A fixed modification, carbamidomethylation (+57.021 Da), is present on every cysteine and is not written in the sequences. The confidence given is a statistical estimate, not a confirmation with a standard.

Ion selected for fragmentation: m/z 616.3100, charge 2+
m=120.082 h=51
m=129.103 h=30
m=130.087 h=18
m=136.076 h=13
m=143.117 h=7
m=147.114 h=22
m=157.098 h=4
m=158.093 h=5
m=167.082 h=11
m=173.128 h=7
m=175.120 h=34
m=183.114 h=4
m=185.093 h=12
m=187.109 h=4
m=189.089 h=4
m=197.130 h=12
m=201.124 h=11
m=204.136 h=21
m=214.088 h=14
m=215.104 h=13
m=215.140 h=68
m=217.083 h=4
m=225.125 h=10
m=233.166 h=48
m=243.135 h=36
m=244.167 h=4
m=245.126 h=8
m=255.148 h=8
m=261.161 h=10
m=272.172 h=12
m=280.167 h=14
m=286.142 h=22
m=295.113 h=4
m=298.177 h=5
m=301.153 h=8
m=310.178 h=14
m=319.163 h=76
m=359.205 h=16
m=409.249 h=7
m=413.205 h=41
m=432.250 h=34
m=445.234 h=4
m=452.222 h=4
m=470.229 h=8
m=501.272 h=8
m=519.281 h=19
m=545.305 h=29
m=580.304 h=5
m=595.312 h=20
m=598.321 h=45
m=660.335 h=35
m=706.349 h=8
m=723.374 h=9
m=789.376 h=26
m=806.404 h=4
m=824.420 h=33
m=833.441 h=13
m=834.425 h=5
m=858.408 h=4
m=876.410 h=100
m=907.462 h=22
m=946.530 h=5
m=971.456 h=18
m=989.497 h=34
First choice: LFM(ox)TQGEVYK
Estimated probability: 99%
Mods: oxidation on M3
Formula: C56H86N12O17S
Calculated monoisotopic mass: 1230.5955 Da
Precursor mass error: +8.1 ppm
Cleavages seen: 7 of 9
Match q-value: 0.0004
Peak annotations: y1 = 147.114, y2 = 310.178, y3 = 409.249, y5 = 595.312, y6 = 723.374, y7 = 824.420, y8 = 971.456, b2 = 261.161, y1-H2O = 129.103, y1-NH3 = 130.087, y6-NH3 = 706.349, y7-H2O = 806.404, y8-CH4SO = 907.462, a2 = 233.166, internal GEV = 286.142, immonium F = 120.082, immonium Y = 136.076

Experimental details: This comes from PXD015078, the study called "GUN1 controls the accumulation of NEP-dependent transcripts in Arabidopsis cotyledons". Sample organism: Arabidopsis thaliana. The proteins were cleaved with trypsin. Instrument = Q Exactive.